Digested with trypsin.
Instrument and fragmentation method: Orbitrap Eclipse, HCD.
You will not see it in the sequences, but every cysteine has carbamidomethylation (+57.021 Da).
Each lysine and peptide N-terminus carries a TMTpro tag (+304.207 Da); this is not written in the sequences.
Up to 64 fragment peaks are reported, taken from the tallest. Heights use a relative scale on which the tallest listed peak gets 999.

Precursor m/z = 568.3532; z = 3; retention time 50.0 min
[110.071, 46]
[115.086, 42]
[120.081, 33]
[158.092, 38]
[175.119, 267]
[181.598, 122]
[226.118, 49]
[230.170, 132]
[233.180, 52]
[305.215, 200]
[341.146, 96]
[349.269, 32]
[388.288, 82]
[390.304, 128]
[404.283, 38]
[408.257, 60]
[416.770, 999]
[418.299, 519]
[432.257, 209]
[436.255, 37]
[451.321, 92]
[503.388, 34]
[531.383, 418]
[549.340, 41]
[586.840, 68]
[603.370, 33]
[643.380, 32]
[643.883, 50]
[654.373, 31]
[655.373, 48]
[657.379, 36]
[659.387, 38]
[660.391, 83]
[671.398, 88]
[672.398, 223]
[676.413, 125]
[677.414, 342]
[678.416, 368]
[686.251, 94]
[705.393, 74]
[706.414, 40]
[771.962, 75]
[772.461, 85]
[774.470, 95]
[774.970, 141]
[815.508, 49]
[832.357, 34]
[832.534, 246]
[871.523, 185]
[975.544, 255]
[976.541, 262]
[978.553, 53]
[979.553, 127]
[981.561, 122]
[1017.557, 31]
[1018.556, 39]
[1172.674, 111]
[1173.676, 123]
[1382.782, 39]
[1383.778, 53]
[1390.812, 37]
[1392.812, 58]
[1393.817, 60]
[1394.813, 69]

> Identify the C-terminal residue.
The residue is arginine (R).

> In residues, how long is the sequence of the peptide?
The peptide has 9 residues.

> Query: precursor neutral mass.
Using (m/z − 1.00728) × 3, the mass is 1702.038 Da.

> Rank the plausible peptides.
LLPQDPQKR [98%]

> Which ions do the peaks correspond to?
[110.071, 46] n/a
[115.086, 42] n/a
[120.081, 33] n/a
[158.092, 38] y1-NH3
[175.119, 267] y1
[181.598, 122] n/a
[226.118, 49] n/a
[230.170, 132] n/a
[233.180, 52] n/a
[305.215, 200] tag ion
[341.146, 96] PQD internal
[349.269, 32] n/a
[388.288, 82] n/a
[390.304, 128] a1
[404.283, 38] n/a
[408.257, 60] y4-NH3(2+)
[416.770, 999] y4(2+)
[418.299, 519] b1
[432.257, 209] n/a
[436.255, 37] n/a
[451.321, 92] n/a
[503.388, 34] a2
[531.383, 418] b2
[549.340, 41] n/a
[586.840, 68] y7(2+)
[603.370, 33] n/a
[643.380, 32] y8(2+)
[643.883, 50] y8(2+) M+1
[654.373, 31] n/a
[655.373, 48] n/a
[657.379, 36] n/a
[659.387, 38] n/a
[660.391, 83] n/a
[671.398, 88] n/a
[672.398, 223] n/a
[676.413, 125] n/a
[677.414, 342] n/a
[678.416, 368] n/a
[686.251, 94] n/a
[705.393, 74] n/a
[706.414, 40] n/a
[771.962, 75] n/a
[772.461, 85] n/a
[774.470, 95] n/a
[774.970, 141] n/a
[815.508, 49] y4-NH3
[832.357, 34] n/a
[832.534, 246] y4
[871.523, 185] b5
[975.544, 255] n/a
[976.541, 262] n/a
[978.553, 53] n/a
[979.553, 127] n/a
[981.561, 122] n/a
[1017.557, 31] n/a
[1018.556, 39] n/a
[1172.674, 111] y7
[1173.676, 123] y7 M+1
[1382.782, 39] n/a
[1383.778, 53] n/a
[1390.812, 37] n/a
[1392.812, 58] n/a
[1393.817, 60] n/a
[1394.813, 69] n/a

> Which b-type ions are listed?
b1, b2 and b5.